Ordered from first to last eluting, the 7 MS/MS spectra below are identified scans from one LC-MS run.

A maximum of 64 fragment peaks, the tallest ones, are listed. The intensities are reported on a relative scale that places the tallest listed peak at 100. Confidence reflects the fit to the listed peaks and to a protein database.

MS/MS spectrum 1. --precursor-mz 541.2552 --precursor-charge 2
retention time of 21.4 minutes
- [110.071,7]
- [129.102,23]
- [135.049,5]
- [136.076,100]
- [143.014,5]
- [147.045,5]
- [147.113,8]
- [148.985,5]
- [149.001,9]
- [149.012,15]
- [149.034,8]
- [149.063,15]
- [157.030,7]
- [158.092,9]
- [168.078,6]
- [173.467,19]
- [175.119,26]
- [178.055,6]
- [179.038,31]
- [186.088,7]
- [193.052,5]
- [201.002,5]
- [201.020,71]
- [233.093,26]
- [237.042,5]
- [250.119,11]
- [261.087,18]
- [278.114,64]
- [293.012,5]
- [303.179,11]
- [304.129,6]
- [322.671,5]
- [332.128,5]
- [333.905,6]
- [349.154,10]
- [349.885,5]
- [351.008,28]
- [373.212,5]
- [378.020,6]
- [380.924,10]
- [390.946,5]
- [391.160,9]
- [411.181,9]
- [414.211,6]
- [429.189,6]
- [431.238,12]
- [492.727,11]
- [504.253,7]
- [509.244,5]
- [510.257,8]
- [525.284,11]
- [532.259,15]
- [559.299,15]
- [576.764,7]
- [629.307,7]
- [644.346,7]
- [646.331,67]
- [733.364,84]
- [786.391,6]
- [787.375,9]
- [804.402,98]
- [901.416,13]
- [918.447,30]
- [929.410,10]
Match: YNASSQQQR, probability 99%
Share of listed intensity explained: 58%
Order taken from the database: none
Assigned peaks:
imm Y 136.076
y1-NH3+ 158.092
y1+ 175.119
int. NA 186.088
a2+ 250.119
b2-NH3+ 261.087
b2+ 278.114
y2+ 303.179
b3-NH3+ 332.128
b3+ 349.154
y3-NH3+ 414.211
y3+ 431.238
precursor-H2O++ 532.259
y4+ 559.299
y5-NH3+ 629.307
y5+ 646.331
y6+ 733.364
y7-H2O+ 786.391
y7-NH3+ 787.375
y7+ 804.402
y8-NH3+ 901.416
y8+ 918.447

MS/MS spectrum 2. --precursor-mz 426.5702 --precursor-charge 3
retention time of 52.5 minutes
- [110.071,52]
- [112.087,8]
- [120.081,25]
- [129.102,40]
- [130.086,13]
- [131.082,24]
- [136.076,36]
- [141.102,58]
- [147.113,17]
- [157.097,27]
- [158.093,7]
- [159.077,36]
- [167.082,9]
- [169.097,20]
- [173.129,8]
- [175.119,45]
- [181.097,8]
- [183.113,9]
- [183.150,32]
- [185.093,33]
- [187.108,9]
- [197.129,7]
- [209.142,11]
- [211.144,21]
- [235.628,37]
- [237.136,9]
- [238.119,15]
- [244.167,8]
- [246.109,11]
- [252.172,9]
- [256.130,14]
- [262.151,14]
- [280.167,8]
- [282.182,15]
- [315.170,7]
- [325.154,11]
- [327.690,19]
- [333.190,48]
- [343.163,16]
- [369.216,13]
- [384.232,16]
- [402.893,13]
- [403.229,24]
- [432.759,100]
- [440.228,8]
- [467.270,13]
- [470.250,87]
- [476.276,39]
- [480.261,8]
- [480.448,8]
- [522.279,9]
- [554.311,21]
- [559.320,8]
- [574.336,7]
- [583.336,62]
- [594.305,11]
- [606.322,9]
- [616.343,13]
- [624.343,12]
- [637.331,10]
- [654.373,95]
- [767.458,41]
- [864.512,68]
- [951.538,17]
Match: APSASPLALHASR, probability 99%
Share of listed intensity explained: 76%
Order taken from the database: none
Assigned peaks:
imm H 110.071
imm R-NH3 112.087
int. SA-CO 131.082
a2+ 141.102
int. PS-CO 157.097
y1-NH3+ 158.093
int. SA 159.077
int. PS-H2O 167.082
b2+ 169.097
y1+ 175.119
int. PL-CO 183.150
int. PS 185.093
int. PL 211.144
y4++ 235.628
b3-H2O+ 238.119
int. SAS 246.109
b3+ 256.130
y2+ 262.151
int. PLA 282.182
y6++ 327.690
y3+ 333.190
int. PSAS 343.163
int. ASPL 369.216
y7++ 384.232
y12+++ 402.893
y8++ 432.759
y9-H2O++ 467.270
y4+ 470.250
y9++ 476.276
y5+ 583.336
b7-H2O+ 606.322
b7+ 624.343
y6+ 654.373
y7+ 767.458
y8+ 864.512
y9+ 951.538

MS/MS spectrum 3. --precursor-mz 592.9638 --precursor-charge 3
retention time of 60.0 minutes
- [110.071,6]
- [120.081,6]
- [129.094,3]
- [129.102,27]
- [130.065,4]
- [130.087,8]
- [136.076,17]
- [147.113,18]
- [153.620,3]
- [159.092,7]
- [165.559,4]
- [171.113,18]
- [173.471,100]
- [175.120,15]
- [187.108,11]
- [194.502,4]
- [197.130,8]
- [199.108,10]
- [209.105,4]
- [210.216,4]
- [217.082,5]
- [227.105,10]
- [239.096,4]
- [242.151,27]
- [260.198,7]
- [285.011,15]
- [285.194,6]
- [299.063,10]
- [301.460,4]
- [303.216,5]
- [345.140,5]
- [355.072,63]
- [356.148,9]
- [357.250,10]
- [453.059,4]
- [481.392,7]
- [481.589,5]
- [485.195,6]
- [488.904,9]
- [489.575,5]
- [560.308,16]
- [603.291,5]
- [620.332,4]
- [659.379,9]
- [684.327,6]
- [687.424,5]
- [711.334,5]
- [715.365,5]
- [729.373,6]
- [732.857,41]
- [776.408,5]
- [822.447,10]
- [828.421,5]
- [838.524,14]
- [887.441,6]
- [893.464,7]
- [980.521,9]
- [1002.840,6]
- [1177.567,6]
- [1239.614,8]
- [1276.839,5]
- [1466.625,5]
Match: LGAAPEEESAYVAGEKR, probability 99%
Share of listed intensity explained: 27%
Order taken from the database: L1-G2, S9-A10, A13-E15
Assigned peaks:
imm Y 136.076
b2+ 171.113
y1+ 175.120
b3+ 242.151
y2+ 303.216
int. PEE 356.148
y5+ 560.308
y6+ 659.379
y12++ 684.327
y13++ 732.857
y7+ 822.447
y9+ 980.521

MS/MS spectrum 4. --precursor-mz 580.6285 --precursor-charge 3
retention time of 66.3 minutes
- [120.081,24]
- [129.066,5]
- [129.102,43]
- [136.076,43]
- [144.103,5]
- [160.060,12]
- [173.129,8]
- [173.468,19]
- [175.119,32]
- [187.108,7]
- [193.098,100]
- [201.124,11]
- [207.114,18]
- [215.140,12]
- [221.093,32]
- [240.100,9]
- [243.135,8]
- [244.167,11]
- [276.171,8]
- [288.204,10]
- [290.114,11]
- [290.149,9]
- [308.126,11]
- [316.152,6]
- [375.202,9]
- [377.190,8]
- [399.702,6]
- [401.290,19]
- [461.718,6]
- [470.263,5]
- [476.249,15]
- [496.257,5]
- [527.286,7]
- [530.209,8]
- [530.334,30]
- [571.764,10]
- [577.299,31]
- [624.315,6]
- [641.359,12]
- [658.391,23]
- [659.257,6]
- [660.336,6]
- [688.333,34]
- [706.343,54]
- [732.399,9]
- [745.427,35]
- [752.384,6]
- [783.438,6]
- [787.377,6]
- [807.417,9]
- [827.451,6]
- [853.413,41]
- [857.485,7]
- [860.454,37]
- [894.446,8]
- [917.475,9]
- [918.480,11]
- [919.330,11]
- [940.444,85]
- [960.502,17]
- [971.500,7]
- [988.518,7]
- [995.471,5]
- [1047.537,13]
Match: FKGYQQQDSQELLR, probability 99%
Share of listed intensity explained: 28%
Order taken from the database: F1-K2, G3-Y4
Assigned peaks:
imm F 120.081
imm Y 136.076
y1+ 175.119
b2+ 276.171
y2+ 288.204
y3+ 401.290
b4+ 496.257
y4+ 530.334
b5+ 624.315
y5-NH3+ 641.359
y5+ 658.391
y6+ 745.427
b6+ 752.384
y7+ 860.454
y8-NH3+ 971.500
y8+ 988.518
b8+ 995.471

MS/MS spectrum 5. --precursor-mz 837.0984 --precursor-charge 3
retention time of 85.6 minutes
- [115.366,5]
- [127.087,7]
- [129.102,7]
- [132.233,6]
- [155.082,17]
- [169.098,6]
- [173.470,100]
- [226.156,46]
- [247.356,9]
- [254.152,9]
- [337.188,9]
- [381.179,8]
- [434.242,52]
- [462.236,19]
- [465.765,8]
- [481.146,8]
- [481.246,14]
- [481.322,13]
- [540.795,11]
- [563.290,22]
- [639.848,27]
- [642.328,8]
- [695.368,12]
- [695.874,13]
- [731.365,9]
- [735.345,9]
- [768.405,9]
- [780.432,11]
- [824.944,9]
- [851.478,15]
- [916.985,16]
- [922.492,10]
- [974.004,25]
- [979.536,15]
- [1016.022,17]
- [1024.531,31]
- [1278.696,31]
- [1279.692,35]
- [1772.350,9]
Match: (pyro)-QPGPVTNGQLQQPTTGAASGGYIKR, probability 90%
Share of listed intensity explained: 52%
Order taken from the database: Q1-V5, G8-Q12, P13-T14, G16-A17, S19-R25
Assigned peaks:
int. GPV 254.152
a5+ 434.242
b5+ 462.236
y11++ 540.795
b6+ 563.290
y13++ 639.848
y14-NH3++ 695.368
y14-NH3++ iso1 695.874
y7+ 780.432
y8+ 851.478
y18++ 916.985
y19++ 974.004
y10+ 979.536
y20-NH3++ 1016.022
y20++ 1024.531
y13+ 1278.696
y13+ iso1 1279.692

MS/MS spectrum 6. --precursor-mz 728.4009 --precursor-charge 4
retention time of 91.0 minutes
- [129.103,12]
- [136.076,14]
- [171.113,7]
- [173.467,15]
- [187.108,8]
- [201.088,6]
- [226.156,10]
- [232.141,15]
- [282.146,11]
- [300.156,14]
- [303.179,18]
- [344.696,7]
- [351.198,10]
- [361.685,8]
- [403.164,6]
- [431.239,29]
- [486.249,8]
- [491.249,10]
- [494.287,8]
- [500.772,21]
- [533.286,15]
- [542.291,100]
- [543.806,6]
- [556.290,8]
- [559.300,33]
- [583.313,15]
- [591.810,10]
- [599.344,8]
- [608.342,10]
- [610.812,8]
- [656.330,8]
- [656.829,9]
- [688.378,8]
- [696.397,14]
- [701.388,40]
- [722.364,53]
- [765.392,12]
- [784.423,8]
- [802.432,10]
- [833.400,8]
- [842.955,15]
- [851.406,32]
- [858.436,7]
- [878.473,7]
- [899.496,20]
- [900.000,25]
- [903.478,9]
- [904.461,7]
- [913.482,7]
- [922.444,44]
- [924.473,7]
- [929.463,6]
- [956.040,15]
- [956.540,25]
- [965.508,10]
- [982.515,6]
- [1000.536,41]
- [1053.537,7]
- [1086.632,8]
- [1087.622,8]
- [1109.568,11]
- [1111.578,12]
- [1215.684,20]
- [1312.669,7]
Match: KPLPDHVSIVEPKDEILPTTPISEQK, probability 90%
Share of listed intensity explained: 41%
Order taken from the database: K1-P2, L3-H6, V7-I9, P12-E15, P21-I22, S23-K26
Assigned peaks:
y1-H2O+ 129.103
b2+ 226.156
int. PTT-H2O 282.146
int. PTT 300.156
b6++ 344.696
y6++ 351.198
y4+ 491.249
b9++ 494.287
y9++ 500.772
int. PKDEI 583.313
b11-H2O++ 599.344
b11++ 608.342
b6+ 688.378
int. PKDEIL 696.397
y6+ 701.388
y7-H2O+ 784.423
y7+ 802.432
b15++ 842.955
b16++ 899.496
b16++ iso1 900.000
y8+ 903.478
b17++ 956.040
b17++ iso1 956.540
y9-H2O+ 982.515
y9+ 1000.536
b10+ 1086.632
b11+ 1215.684

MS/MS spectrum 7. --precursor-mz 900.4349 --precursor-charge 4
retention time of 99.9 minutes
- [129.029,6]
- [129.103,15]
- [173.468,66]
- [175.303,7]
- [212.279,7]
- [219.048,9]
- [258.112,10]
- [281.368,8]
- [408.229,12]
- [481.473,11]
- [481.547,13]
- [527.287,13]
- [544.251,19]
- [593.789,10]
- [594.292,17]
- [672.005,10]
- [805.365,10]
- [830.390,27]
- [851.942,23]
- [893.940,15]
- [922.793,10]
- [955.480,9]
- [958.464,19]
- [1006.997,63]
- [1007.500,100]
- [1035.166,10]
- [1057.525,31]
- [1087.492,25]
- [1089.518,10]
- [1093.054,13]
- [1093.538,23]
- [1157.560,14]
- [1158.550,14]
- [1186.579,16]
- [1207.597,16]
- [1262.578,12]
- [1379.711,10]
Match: KAEEATEAQEVVEATPEGAC(cm)TEPREPPGLIFNK, probability 90%
Share of listed intensity explained: 57%
Order taken from the database: K1-A8, P16-E17, G18-I30, F31-K33
Assigned peaks:
y1-H2O+ 129.103
int. EGA 258.112
y3+ 408.229
b10++ 544.251
b11++ 593.789
b8+ 830.390
y16++ 893.940
b9+ 958.464
y18++ 1006.997
y18++ iso1 1007.500
y19++ 1057.525
b10+ 1087.492
y20++ 1093.054
y21++ 1157.560
b11+ 1186.579
y12-NH3+ 1379.711

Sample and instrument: Species of origin: Homo sapiens. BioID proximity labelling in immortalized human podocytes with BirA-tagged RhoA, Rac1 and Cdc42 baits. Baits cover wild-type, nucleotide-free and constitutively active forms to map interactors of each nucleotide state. The peptides come from proteins digested with trypsin. Instrument of acquisition: Orbitrap Fusion.